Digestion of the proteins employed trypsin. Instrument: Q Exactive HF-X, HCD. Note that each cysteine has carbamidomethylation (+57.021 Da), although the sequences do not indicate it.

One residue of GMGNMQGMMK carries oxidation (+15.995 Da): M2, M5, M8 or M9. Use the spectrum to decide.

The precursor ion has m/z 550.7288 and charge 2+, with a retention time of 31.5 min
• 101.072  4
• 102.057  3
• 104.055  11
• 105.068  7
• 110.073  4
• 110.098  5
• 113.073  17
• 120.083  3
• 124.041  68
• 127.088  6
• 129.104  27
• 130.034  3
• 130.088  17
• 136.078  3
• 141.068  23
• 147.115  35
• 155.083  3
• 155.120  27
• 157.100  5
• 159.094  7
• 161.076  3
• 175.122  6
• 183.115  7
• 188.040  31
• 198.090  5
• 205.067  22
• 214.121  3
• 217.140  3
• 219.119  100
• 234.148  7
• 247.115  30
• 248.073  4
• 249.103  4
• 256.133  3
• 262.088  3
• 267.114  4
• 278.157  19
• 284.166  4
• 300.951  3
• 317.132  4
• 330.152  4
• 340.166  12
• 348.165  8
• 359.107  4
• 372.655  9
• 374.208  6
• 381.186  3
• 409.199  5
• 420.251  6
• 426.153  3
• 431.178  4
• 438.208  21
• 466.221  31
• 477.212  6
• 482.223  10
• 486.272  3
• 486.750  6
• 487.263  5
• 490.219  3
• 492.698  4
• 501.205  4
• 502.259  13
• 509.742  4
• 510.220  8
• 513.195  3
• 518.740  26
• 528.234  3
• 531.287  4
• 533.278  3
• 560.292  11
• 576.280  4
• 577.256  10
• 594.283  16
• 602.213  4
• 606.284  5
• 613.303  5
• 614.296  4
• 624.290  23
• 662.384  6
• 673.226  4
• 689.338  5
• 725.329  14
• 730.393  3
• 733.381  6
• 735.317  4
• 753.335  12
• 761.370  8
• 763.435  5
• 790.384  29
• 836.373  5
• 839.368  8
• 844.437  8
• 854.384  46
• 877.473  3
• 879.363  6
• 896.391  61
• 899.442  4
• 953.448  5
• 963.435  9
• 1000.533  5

The modification must be on M2, not on M5, to fit b2 at 205.067, y6 at 725.329 and y8 at 896.391. The assignment to M2 agrees with b2 at 205.067, y4 at 466.221 and y8 at 896.391, while the assignment to M8 does not. Take b2 at 205.067, y4 at 466.221 and y8 at 896.391: this evidence fits M2 and not M9. Modified at M2: GM(ox)GNMQGMMK.

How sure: 99%
Ions assigned: 147.12 -> y1, 278.16 -> y2, 409.20 -> y3, 466.22 -> y4, 594.28 -> y5, 725.33 -> y6, 839.37 -> y7, 896.39 -> y8, 205.07 -> b2, 262.09 -> b3, 129.10 -> y1-H2O, 130.09 -> y1-NH3, 577.26 -> y5-NH3, 879.36 -> y8-NH3, 141.07 -> b2-CH4SO, 198.09 -> b3-CH4SO, 359.11 -> b4-NH3, 317.13 -> internal-MQG, 431.18 -> internal-GNMQ, 101.07 -> imm Q, 104.06 -> imm M
Likely interfering peptide: M(ox)VTEWGM(ox)SK, charge 2, m/z 550.75; its peaks: 234.15 -> y2, 247.12 -> b2, 348.17 -> b3, 381.19 -> y3, 438.21 -> y4, 624.29 -> y5, 753.34 -> y6, 854.38 -> y7, 953.45 -> y8